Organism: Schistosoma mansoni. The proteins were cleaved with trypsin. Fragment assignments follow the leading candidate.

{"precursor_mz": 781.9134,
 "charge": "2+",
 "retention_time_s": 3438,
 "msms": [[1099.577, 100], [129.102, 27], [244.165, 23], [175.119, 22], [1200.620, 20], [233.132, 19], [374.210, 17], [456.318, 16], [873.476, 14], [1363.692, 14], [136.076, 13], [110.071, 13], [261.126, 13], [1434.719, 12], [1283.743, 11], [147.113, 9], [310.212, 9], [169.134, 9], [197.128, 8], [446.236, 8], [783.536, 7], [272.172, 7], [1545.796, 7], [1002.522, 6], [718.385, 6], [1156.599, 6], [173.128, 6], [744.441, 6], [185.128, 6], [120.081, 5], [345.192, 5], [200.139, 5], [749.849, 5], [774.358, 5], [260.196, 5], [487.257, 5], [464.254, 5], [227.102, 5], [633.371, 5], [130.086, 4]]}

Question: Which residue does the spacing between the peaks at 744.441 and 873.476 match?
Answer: The step is 129.035; glutamate (E) has residue mass 129.043 and matches it.

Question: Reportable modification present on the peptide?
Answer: Yes. What should be reported: deamidation on Q6.

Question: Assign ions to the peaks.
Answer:
mz,ion
1099.577,y10
175.119,y1
1200.620,y11
873.476,y8
1363.692,y12
136.076,immonium Y
1434.719,y13
446.236,b4-H2O
1002.522,y9
744.441,y7
185.128,int. AL
345.192,b3-H2O
200.139,b2
464.254,b4
227.102,int. PQ[+0.9840]

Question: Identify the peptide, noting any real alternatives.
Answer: KAYTPQ[+0.9840]ENALATVR
ID confidence: 0.99

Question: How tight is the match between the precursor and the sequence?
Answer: m/z (calc) = 781.9123; error = +1.4 ppm.

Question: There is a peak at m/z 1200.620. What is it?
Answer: At m/z 1200.620: y11, corresponding to the last 11 residues (TPQENALATVR), charge 1+.